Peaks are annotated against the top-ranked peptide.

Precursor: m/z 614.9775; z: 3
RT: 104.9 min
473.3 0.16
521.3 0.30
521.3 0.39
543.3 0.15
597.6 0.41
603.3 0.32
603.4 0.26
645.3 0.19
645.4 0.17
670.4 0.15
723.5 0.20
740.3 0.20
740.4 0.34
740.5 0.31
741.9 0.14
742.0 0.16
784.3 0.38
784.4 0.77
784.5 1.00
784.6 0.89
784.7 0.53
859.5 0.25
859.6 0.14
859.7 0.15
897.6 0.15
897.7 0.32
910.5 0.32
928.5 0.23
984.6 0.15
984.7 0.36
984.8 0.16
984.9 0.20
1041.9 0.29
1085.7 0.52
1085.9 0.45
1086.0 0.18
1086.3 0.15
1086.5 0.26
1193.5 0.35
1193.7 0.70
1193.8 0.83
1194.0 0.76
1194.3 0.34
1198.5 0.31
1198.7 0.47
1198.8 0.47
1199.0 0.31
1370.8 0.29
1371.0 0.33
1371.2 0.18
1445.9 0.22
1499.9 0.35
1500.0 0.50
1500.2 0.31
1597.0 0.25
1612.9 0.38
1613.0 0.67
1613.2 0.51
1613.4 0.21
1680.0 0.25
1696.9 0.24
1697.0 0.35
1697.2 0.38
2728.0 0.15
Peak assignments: 670.4 = y5 | 784.5 = y6 | 897.7 = y7 | 984.7 = y8 | 1085.7 = y9 | 543.3 = y9++ | 1198.7 = y10 | 1371.0 = y12 | 1500.0 = y13 | 1613.0 = y14 | 473.3 = b4 | 645.3 = b6 | 859.5 = b8 | 1697.2 = b15 | 740.4 = b7-H2O | 928.5 = b9-H2O | 521.3 = b10-H2O++ | 1680.0 = b15-NH3
Top candidate: DDLEATITSLNNYFVK, 99%
Formula: C82H127N19O29
Mass error: +3.2 ppm
Bonds covered: 10 of 15
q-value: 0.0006
Measured neutral mass: 1841.911 Da
Cleavage: one end was not made by the enzyme

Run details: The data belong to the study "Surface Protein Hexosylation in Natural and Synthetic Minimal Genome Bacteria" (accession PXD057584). Species in the dataset: Mycoplasmoides genitalium G37 and Mycoplasma mycoides subsp. capri str. GM12. The study tests whether the surface protein hexosylation system, which uses hexoses cleaved from exogenous oligosaccharides, is conserved in minimal-genome mycoplasmas, including the synthetic minimal bacterium JCVI-Syn3A. Membrane-enriched proteins were digested and analysed by LC-MS/MS to find hexosylated peptides and sites. Recorded for this sample: strain: JCVI-Syn3A; material: membrane-enriched cell fraction; genotype: synthetic minimal genome; medium: SP4 medium with 3 mg/mL maltose; time: stationary phase; extract: trypsin/Lys-C digest, C18 cleanup. Cleaved with trypsin. Spectra from LTQ Orbitrap Velos Pro. Fragments were measured at unit resolution, so match them within 0.5 m/z.